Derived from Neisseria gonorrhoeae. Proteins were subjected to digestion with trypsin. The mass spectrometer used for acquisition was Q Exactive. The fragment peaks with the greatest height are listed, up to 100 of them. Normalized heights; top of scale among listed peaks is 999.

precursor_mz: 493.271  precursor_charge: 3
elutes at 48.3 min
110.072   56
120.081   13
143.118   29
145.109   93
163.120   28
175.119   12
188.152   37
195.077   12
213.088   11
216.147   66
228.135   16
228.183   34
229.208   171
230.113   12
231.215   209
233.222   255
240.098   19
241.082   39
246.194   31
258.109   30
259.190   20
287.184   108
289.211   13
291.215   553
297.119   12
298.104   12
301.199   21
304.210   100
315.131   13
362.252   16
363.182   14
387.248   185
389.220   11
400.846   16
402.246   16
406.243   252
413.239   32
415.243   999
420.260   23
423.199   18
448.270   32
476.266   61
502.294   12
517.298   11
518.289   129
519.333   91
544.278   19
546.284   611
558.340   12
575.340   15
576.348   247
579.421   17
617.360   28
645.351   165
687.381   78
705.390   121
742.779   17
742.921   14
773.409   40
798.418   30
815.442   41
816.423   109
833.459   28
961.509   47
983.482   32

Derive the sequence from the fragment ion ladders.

The precursor ion at m/z 493.271 carries charge 3+, so its neutral mass is 1476.791 Da.

From the C-terminus, the y series, with water plus one proton (19.018) as its origin:
y1 291.215: +272.197 = K(+144.10)
y2 406.243: +115.028 = D
y4 576.348: +170.105 = a mass that would fit A + V, or G + L/I
y5 705.390: +129.042 = E
MH+ minus the last y ion: 772.41 = an open gap

In the b series, reading runs from the N-terminus and begins at a proton (1.007):
b1 216.147: +215.140 = A with the terminal +144.10
b2 287.184: +71.037 = A
b3 415.243: +128.059 = Q
b4 546.284: +131.041 = M
b5 645.351: +99.067 = V
b6 773.409: +128.058 = Q

Sequence with mass gaps: [iTRAQ4plex]-AAQMVQE[170.105]DK[iTRAQ4plex].

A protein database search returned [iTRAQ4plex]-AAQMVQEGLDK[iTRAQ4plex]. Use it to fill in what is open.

- GL: calculated 170.106, observed 170.105
Its calculated mass is 1476.785 Da, and the precursor gives 1476.791.

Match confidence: 0.99
Peaks accounted for:
intact tag: 145.11
a1: 188.15
b1: 216.15
internal VQ: 228.14
internal QE-CO: 230.11
internal QE-H2O: 240.10
internal QE: 258.11
a2: 259.19
b2: 287.18
y1: 291.22
internal QEG-H2O: 297.12
internal QEG: 315.13
a3: 387.25
y2-NH3: 389.22
y2: 406.24
b3: 415.24
a4: 518.29
b4: 546.28
y4-H2O: 558.34
y4: 576.35
a5: 617.36
b5: 645.35
y5-H2O: 687.38
y5: 705.39
b6: 773.41
y6-H2O: 815.44
y6-NH3: 816.42